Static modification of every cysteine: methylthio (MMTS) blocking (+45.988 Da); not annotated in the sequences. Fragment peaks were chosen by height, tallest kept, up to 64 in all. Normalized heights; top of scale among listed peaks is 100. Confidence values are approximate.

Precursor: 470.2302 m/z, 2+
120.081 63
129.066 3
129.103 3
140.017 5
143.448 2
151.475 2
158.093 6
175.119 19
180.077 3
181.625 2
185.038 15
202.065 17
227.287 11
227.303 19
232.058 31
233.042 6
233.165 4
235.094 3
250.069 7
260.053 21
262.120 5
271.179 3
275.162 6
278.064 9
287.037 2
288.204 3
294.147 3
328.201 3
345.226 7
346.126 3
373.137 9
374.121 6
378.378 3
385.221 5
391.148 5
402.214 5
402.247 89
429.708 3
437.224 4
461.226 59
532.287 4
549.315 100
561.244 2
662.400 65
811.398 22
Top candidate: QCLFGGLR (0.99)
Modified residues: only the fixed ones
Formula: C40H66N12O10S2
Protein's organism: Arabidopsis thaliana
Order taken from the database: none
Annotated peaks: 120.081: F immonium; 158.093: y1-NH3+; 175.119: y1+; 250.069: a2+; 260.053: b2-H2O+; 262.120: int. FGG; 271.179: y2-NH3+; 275.162: y5++; 278.064: b2+; 288.204: y2+; 328.201: y3-NH3+; 345.226: y3+; 373.137: b3-H2O+; 374.121: b3-NH3+; 385.221: y4-NH3+; 391.148: b3+; 402.247: y4+; 461.226: precursor-H2O++; 532.287: y5-NH3+; 549.315: y5+; 662.400: y6+; 811.398: y7+

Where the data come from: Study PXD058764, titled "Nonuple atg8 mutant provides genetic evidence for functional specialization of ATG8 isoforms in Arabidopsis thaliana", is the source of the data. The analysed material came from Arabidopsis thaliana. The sample: strain: Col-0; material: seedlings, 7-day-old; extract: streptavidin pull-down of biotinylated proteins, on-bead trypsin digest. The peptides result from digestion with trypsin. These are HCD spectra acquired on Orbitrap Exploris 480.